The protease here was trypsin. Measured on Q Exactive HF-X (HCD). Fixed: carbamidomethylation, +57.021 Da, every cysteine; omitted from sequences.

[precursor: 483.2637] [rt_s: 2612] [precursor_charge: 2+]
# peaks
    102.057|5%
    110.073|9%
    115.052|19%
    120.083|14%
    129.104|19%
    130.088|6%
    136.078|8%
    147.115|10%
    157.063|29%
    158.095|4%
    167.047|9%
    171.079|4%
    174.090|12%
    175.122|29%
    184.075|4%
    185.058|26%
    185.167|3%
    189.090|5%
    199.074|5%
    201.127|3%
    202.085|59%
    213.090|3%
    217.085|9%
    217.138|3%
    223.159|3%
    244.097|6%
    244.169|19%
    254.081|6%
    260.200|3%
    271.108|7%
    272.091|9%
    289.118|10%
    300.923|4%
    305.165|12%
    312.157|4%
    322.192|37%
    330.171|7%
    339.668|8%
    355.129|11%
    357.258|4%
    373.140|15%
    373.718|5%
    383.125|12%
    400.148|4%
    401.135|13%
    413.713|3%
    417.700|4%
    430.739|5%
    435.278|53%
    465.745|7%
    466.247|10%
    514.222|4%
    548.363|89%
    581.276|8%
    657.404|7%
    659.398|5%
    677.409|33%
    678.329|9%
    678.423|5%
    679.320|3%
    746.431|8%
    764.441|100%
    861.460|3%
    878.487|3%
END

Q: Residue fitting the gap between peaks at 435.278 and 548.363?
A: The observed gap, 113.085, agrees with the residue mass of leucine or isoleucine (L/I), 113.084.

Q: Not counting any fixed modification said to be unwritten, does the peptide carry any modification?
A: No modification to report.

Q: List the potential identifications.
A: SNSELIFR (confidence 99%)

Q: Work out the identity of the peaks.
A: {"102.057": "Imm-E", "120.083": "Imm-F", "158.095": "y1-NH3", "174.090": "a2", "175.122": "y1", "184.075": "b2-H2O", "185.058": "b2-NH3", "189.090": "internal SE-CO", "199.074": "internal SE-H2O", "202.085": "b2", "217.085": "internal SE", "271.108": "b3-H2O", "272.091": "b3-NH3", "289.118": "b3", "305.165": "y2-NH3", "312.157": "internal SEL-H2O", "322.192": "y2", "330.171": "internal SEL", "373.718": "y6-H2O 2+", "400.148": "b4-H2O", "401.135": "b4-NH3", "430.739": "y7-H2O 2+", "435.278": "y3", "514.222": "b5-NH3", "548.363": "y4", "659.398": "y5-H2O", "677.409": "y5", "746.431": "y6-H2O", "764.441": "y6", "861.460": "y7-NH3", "878.487": "y7"}